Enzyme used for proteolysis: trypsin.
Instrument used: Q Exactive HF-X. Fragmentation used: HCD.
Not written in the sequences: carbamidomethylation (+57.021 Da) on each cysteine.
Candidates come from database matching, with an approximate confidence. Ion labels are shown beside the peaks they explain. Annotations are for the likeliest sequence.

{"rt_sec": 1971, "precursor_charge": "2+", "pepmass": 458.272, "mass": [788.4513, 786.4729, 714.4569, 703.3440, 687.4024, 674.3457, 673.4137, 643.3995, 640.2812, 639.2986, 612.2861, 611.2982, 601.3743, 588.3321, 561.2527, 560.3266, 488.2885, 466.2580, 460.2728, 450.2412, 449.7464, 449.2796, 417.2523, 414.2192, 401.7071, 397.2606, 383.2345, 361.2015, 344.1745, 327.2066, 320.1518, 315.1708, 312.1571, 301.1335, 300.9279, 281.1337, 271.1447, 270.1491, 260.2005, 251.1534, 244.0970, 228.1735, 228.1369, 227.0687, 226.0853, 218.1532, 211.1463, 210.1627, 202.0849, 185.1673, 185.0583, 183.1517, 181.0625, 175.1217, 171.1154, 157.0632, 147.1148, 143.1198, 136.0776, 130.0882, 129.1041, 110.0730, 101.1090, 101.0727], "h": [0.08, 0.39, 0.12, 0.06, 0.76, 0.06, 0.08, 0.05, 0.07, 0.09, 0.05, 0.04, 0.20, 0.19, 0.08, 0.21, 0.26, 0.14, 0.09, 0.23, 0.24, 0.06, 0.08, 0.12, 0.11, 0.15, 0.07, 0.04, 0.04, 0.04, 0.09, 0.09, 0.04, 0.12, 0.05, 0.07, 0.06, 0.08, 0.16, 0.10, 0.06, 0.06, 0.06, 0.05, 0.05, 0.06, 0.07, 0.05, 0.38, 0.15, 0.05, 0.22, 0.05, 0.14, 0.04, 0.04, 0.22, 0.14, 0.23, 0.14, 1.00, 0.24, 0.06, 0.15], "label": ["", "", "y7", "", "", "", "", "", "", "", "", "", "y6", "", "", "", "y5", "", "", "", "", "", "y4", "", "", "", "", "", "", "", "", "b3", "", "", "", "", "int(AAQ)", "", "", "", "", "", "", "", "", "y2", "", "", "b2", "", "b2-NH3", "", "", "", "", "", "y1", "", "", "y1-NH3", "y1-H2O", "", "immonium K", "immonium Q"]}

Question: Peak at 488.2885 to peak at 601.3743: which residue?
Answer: The gap comes to 113.0858. The residue that fits is leucine or isoleucine (L/I), residue mass 113.0841.

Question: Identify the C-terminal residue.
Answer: K, that is, lysine.

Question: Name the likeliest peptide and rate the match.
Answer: SNLLAAQAK
Match confidence: confident
Looks chimeric with: KVVQVWR (2+), giving 175.1217 y1 | 228.1735 b2 | 361.2015 y2 | 460.2728 y3 | 588.3321 y4 | 687.4024 y5 | 786.4729 y6